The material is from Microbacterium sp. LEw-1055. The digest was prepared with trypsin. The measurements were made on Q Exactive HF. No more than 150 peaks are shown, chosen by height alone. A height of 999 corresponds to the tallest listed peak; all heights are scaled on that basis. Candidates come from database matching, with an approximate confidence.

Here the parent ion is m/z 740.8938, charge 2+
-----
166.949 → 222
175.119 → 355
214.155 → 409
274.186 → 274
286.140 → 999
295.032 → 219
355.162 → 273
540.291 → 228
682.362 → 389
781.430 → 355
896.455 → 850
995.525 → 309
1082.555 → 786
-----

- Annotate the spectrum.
  175.119 (y1), 274.186 (y2), 286.140 (b3), 540.291 (y4), 682.362 (y6), 781.430 (y7), 896.455 (y8), 995.525 (y9), 1082.555 (y10)

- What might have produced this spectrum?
  - IGDLSVDVAAHEVR (firm)

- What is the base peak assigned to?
  The signal at m/z 286.140 is annotated b3: the first 3 residues (IGD), charge 1+.

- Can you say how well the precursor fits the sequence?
  m/z (calc) = 740.8914; error = +3.3 ppm.

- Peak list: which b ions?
  b3.